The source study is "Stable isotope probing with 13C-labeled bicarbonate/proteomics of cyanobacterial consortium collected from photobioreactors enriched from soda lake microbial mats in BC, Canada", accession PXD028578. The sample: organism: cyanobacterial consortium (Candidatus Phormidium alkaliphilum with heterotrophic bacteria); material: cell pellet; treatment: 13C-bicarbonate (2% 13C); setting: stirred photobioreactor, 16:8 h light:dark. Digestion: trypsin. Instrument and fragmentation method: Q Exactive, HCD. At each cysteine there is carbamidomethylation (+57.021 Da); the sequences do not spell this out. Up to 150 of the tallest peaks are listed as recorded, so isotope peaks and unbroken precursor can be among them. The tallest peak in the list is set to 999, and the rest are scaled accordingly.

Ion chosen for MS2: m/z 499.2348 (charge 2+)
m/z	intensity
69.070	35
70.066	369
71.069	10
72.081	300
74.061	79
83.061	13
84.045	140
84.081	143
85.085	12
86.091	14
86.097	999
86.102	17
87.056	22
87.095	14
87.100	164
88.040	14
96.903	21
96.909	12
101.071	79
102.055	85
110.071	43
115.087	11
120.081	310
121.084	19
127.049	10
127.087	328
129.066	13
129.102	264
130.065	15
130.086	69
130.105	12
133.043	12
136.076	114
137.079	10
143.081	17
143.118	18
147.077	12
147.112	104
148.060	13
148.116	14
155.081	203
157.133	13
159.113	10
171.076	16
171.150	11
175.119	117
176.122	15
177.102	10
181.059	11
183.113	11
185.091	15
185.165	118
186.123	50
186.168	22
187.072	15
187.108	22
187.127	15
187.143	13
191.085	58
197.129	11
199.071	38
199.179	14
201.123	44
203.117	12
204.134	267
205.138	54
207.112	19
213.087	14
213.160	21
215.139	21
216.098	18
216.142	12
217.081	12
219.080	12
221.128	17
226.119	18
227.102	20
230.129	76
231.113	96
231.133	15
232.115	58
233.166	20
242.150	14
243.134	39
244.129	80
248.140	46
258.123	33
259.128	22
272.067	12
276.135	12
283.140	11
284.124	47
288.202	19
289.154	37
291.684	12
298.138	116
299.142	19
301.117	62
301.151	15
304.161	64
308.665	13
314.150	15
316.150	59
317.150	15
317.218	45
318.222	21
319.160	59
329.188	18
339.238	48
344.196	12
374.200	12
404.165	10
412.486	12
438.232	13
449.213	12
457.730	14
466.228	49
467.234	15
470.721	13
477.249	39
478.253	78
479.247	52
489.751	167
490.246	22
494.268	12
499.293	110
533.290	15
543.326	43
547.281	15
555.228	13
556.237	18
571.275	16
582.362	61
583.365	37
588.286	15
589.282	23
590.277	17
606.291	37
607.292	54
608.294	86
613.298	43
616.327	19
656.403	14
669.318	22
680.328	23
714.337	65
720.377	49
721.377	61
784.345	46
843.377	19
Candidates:
#1 GPETFFDGK | 0.99
Mods: none
Formula: C46H64N10O15
Error: -0.2 ppm
Matched intensity: 36%
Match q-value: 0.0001
Stretches of unproven order: none
Matched peaks: 147.112 = y1, 204.134 = y2, 319.160 = y3, 466.228 = y4, 613.298 = y5, 714.337 = y6, 843.377 = y7, 470.721 = y8++, 155.081 = b2, 284.124 = b3, 129.102 = y1-H2O, 130.086 = y1-NH3, 186.123 = y2-H2O, 187.108 = y2-NH3, 301.151 = y3-H2O, 127.087 = a2, 70.066 = imm. P, 74.061 = imm. T, 84.045 = imm. E-H2O, 84.081 = imm. K-NH3, 88.040 = imm. D, 102.055 = imm. E, 120.081 = imm. F, 71.069 = imm. P 13C, 85.085 = imm. K-NH3 13C, 121.084 = imm. F 13C, 130.105 = y1-H2O 13C, 148.116 = y1 13C, 205.138 = y2 13C, 467.234 = y4 13C